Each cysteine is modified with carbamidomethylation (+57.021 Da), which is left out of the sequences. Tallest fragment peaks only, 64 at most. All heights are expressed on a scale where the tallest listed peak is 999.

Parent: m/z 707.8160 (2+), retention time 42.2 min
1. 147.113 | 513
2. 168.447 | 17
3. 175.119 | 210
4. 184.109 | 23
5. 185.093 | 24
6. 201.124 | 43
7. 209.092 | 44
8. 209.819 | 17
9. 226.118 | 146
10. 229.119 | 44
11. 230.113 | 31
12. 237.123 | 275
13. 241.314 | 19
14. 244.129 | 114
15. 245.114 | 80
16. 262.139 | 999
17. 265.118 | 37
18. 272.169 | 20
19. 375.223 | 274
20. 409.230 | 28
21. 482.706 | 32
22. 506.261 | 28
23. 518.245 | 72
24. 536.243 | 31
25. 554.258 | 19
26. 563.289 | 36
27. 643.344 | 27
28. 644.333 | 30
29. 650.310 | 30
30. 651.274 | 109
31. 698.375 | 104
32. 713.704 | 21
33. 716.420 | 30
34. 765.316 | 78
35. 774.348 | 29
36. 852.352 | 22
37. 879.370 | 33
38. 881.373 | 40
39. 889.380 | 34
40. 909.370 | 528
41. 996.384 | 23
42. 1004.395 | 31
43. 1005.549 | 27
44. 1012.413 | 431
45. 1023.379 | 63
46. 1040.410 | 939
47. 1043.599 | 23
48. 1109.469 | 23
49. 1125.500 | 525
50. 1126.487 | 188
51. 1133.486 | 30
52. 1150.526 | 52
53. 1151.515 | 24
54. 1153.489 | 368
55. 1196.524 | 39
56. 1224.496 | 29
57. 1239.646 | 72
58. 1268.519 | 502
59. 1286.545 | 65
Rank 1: TYDRDNSGMIDK
Estimated probability: 0.99
PTMs: none
Formula: C57H91N17O23S
Theoretical neutral mass: 1413.6194 Da
Error: -1.4 ppm
Cleavages seen: 10 of 11
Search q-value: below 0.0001
Residues the ladder does not order: T1-Y2
Interpreted peaks: 147.113 -> y1 | 201.124 -> ID-28 internal | 229.119 -> ID internal | 237.123 -> a2 | 244.129 -> y2-18 | 245.114 -> y2-17 | 262.139 -> y2 | 265.118 -> b2 | 375.223 -> y3 | 506.261 -> y4 | 518.245 -> y9(2+) | 536.243 -> b4 | 563.289 -> y5 | 650.310 -> y6 | 651.274 -> b5 | 765.316 -> b6 | 852.352 -> b7 | 881.373 -> a8 | 909.370 -> b8 | 1012.413 -> a9 | 1023.379 -> b9-17 | 1040.410 -> b9 | 1125.500 -> a10 | 1133.486 -> y10-17 | 1150.526 -> y10 | 1153.489 -> b10 | 1268.519 -> b11

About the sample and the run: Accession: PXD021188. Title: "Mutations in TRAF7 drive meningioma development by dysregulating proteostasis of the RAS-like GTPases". The material is from Homo sapiens. Recorded for this sample: material: primary meningeal cells; extract: tryptic digest, total proteome. Protein digestion was performed with trypsin. Instrument for these spectra: Q Exactive HF.